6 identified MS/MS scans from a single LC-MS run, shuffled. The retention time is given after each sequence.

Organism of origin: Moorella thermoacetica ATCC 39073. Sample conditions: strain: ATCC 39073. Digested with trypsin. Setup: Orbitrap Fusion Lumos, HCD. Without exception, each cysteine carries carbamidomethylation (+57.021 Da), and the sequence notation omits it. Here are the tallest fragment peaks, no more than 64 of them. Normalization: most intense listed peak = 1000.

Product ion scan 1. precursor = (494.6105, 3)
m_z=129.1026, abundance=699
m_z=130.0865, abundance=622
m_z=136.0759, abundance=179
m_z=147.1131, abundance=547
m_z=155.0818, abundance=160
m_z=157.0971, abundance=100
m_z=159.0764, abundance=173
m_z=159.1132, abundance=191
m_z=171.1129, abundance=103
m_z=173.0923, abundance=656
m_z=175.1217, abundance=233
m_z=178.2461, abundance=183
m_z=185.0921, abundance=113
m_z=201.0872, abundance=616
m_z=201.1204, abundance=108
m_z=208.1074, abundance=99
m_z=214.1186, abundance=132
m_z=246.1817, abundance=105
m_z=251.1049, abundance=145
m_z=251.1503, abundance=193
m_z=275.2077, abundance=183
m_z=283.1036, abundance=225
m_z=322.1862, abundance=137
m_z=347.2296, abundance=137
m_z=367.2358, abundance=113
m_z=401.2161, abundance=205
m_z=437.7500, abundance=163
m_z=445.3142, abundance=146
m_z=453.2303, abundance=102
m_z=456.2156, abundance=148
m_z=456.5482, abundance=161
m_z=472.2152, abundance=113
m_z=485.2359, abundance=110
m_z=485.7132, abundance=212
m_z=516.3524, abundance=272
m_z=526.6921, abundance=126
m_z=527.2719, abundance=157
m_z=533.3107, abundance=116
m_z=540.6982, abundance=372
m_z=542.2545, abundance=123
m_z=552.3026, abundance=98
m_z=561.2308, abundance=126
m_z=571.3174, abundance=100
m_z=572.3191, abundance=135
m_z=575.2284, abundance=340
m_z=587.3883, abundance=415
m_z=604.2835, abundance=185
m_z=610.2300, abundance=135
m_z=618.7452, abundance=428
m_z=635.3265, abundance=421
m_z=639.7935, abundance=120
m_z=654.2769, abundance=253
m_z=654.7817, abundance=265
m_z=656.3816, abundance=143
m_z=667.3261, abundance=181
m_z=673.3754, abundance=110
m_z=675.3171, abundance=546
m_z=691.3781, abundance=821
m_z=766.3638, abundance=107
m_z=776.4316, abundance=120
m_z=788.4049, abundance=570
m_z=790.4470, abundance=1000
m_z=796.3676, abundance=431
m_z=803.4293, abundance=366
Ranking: {"LHAMVDEVAAAVKK": 0.99}
Ion assignments:
mz,ion
147.1131,y1
275.2077,y2
445.3142,y4
516.3524,y5
587.3883,y6
251.1503,b2
322.1862,b3
453.2303,b4
552.3026,b5
667.3261,b6
796.3676,b7
129.1026,y1-H2O
130.0865,y1-NH3
214.1186,int AAA
Recorded at 39.8 min

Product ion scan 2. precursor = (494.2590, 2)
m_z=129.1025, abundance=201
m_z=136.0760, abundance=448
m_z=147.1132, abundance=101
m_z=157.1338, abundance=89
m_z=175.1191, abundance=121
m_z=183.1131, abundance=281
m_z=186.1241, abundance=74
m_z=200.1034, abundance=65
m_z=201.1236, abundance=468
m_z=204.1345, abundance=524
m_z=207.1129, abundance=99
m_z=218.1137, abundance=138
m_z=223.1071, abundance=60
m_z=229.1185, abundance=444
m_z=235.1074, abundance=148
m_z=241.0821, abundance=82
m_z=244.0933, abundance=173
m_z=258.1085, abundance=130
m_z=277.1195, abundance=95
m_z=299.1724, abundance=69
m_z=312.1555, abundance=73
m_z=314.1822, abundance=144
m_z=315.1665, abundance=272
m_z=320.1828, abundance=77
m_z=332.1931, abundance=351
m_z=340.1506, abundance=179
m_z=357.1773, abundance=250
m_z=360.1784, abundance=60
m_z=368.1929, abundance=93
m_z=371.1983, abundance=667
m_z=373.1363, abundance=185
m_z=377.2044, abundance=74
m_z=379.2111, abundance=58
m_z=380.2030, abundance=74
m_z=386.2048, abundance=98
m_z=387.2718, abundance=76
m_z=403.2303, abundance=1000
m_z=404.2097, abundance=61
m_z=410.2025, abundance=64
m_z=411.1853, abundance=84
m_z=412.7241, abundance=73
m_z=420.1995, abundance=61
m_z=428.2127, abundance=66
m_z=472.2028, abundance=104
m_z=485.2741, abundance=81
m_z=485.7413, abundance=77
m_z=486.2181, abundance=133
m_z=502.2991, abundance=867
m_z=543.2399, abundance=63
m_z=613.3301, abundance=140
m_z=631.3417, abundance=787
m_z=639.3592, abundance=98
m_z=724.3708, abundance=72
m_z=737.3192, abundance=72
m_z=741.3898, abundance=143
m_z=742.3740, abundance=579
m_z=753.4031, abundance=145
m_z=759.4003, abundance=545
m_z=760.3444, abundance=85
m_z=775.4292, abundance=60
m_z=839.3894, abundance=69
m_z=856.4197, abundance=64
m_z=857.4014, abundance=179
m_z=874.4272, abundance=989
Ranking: {"LDQEVAQGK": 0.99}
Ion assignments:
mz,ion
147.1132,y1
204.1345,y2
332.1931,y3
403.2303,y4
502.2991,y5
631.3417,y6
759.4003,y7
380.2030,y7++
874.4272,y8
229.1185,b2
357.1773,b3
486.2181,b4
129.1025,y1-H2O
186.1241,y2-H2O
314.1822,y3-H2O
315.1665,y3-NH3
386.2048,y4-NH3
485.2741,y5-NH3
613.3301,y6-H2O
741.3898,y7-H2O
742.3740,y7-NH3
371.1983,y7-H2O++
856.4197,y8-H2O
857.4014,y8-NH3
340.1506,b3-NH3
201.1236,a2
485.7413,parent-NH3++
200.1034,int AQ
244.0933,int DQ
258.1085,int QE
299.1724,int VAQ
373.1363,int DQE
428.2127,int QEVA
472.2028,int DQEV
Recorded at 14.0 min

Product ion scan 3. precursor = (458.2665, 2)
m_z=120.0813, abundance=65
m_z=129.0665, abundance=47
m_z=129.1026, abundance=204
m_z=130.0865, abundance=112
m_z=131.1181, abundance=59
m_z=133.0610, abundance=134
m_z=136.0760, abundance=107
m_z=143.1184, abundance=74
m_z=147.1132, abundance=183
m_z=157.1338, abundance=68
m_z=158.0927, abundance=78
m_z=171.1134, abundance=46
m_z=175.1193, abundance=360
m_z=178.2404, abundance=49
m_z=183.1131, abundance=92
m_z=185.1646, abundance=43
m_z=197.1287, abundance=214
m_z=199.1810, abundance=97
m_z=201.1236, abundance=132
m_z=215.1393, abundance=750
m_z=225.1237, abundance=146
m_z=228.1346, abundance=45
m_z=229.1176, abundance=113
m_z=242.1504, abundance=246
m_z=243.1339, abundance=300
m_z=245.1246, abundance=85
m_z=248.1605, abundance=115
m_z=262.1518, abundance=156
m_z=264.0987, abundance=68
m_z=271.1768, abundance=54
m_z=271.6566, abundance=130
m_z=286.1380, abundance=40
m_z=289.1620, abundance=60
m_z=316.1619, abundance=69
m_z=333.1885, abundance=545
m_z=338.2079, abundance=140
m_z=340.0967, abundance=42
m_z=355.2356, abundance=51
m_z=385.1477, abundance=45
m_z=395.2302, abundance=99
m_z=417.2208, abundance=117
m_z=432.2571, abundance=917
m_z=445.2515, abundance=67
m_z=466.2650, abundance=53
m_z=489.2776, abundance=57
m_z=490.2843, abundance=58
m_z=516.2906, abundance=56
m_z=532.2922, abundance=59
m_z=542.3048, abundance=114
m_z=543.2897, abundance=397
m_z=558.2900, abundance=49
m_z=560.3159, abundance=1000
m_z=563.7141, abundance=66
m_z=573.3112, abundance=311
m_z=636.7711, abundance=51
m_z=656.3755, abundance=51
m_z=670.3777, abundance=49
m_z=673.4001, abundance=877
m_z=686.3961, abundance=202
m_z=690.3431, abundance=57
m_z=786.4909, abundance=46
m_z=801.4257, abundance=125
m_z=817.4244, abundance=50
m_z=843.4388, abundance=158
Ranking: {"ELLQVASR": 0.99}
Ion assignments:
mz,ion
175.1193,y1
262.1518,y2
333.1885,y3
432.2571,y4
560.3159,y5
673.4001,y6
786.4909,y7
243.1339,b2
158.0927,y1-NH3
245.1246,y2-NH3
316.1619,y3-NH3
542.3048,y5-H2O
543.2897,y5-NH3
271.6566,y5-H2O++
656.3755,y6-NH3
225.1237,b2-H2O
338.2079,b3-H2O
466.2650,b4-H2O
215.1393,a2
143.1184,int VA-CO
171.1134,int VA
228.1346,int QV
242.1504,int LQ
355.2356,int LLQ
Probable second peptide in the scan: LDLGVQGGR, charge 2, m/z 457.76; its peaks: b2 229.1176, y3 289.1620, y4 417.2208, y5 516.2906, y6 573.3112, y7 686.3961, y8 801.4257
Recorded at 33.2 min

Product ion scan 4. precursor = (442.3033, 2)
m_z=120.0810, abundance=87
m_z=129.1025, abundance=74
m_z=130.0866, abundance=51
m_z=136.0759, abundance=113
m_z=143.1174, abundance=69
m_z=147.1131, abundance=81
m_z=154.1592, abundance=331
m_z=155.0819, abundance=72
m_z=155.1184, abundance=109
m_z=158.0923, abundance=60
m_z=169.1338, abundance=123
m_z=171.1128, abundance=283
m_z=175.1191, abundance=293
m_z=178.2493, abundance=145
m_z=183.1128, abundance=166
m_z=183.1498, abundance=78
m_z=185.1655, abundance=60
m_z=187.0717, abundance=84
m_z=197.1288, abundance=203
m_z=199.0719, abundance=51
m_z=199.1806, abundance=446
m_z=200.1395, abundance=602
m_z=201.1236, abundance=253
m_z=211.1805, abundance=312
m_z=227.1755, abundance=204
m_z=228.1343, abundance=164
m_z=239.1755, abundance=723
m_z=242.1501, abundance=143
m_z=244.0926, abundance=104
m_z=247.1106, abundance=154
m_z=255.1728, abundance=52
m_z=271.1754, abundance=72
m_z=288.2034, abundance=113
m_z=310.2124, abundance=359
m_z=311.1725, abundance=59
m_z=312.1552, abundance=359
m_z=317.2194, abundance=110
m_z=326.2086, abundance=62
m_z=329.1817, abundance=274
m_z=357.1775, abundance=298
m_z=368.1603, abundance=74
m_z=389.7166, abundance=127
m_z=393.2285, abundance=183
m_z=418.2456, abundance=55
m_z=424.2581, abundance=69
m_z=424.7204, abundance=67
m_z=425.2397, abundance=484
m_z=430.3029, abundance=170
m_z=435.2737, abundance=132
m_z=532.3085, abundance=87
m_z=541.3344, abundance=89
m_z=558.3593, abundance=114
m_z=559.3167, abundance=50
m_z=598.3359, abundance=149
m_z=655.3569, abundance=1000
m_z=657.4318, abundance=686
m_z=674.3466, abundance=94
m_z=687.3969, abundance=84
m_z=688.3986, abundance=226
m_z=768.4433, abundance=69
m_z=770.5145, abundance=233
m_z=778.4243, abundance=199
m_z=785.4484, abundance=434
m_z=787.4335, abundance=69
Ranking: {"LLVQLGLK": 0.99}
Ion assignments:
mz,ion
147.1131,y1
317.2194,y3
430.3029,y4
558.3593,y5
657.4318,y6
770.5145,y7
227.1755,b2
129.1025,y1-H2O
130.0866,y1-NH3
541.3344,y5-NH3
199.1806,a2
Recorded at 65.0 min

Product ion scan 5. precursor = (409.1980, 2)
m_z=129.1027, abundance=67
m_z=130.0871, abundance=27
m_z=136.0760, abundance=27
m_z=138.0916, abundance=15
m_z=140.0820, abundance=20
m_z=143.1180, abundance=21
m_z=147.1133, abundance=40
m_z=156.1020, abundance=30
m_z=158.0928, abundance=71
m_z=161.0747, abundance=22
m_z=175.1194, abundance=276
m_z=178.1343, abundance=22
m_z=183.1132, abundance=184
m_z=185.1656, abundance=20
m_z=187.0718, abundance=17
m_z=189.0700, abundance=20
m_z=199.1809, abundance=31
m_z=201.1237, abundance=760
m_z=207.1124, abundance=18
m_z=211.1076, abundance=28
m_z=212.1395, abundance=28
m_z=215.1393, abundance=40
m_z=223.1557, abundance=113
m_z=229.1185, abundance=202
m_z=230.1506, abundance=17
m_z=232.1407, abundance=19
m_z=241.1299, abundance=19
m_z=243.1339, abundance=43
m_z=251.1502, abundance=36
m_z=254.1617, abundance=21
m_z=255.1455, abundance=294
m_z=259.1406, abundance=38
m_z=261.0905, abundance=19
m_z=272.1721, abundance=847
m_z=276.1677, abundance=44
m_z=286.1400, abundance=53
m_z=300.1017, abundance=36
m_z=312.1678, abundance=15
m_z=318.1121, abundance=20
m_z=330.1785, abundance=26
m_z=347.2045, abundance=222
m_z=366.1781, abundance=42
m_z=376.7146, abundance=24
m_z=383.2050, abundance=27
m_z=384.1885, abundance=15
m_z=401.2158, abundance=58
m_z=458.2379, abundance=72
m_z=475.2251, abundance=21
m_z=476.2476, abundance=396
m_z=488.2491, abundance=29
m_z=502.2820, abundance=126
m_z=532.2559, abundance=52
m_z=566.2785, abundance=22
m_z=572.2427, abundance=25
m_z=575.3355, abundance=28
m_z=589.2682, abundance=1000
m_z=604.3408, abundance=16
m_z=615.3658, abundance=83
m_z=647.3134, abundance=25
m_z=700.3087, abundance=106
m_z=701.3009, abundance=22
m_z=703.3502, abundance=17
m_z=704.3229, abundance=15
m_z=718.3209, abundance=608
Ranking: {"VEGMEPR": 0.99}
Ion assignments:
mz,ion
175.1194,y1
272.1721,y2
401.2158,y3
532.2559,y4
718.3209,y6
229.1185,b2
286.1400,b3
158.0928,y1-NH3
254.1617,y2-H2O
255.1455,y2-NH3
383.2050,y3-H2O
384.1885,y3-NH3
700.3087,y6-H2O
211.1076,b2-H2O
201.1237,a2
161.0747,int GM-CO
187.0718,int EG
189.0700,int GM
261.0905,int ME
300.1017,int EGM-H2O
318.1121,int EGM
Recorded at 15.6 min

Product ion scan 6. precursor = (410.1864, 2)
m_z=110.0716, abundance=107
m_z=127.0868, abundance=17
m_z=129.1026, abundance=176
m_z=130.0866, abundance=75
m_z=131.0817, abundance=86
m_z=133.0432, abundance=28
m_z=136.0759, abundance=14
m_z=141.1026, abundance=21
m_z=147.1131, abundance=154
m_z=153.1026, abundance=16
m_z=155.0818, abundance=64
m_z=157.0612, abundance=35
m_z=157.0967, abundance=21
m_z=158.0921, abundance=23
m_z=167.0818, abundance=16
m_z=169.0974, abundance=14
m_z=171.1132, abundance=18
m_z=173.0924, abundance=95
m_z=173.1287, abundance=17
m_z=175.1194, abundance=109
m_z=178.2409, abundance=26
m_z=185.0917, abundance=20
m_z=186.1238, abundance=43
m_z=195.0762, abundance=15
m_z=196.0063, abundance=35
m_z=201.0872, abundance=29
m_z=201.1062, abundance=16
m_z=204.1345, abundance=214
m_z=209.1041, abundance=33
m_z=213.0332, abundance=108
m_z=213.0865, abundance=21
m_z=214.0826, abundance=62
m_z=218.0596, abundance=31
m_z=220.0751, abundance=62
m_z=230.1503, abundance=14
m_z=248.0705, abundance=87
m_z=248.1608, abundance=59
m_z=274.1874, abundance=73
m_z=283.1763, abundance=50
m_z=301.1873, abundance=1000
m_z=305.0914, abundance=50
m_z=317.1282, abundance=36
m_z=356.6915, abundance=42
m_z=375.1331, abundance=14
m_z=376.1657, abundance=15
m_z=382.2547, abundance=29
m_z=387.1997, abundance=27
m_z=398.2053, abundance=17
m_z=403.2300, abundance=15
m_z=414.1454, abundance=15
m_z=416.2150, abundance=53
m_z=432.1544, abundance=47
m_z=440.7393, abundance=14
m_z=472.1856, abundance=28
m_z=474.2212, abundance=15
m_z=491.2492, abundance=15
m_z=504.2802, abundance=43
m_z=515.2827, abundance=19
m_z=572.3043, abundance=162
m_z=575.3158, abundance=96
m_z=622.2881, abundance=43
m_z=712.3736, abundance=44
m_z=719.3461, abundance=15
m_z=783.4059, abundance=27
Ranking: {"SCGVDPGK": 0.99}
Ion assignments:
mz,ion
147.1131,y1
204.1345,y2
301.1873,y3
416.2150,y4
515.2827,y5
572.3043,y6
248.0705,b2
305.0914,b3
129.1026,y1-H2O
130.0866,y1-NH3
186.1238,y2-H2O
283.1763,y3-H2O
398.2053,y4-H2O
220.0751,a2
127.0868,int PG-CO
155.0818,int PG
157.0967,int GV
185.0917,int DP-CO
213.0865,int DP
218.0596,int CG
317.1282,int CGV
432.1544,int CGVD
133.0432,immonium C(cam)
Probable second peptide in the scan: AEM[Oxidation]PAHATEVR, charge 3, m/z 409.87; its peaks: y1 175.1194, b2 201.0872, y2 274.1874, y3 403.2300, y4 504.2802, y5 575.3158, y6 712.3736, y7 783.4059
Recorded at 10.8 min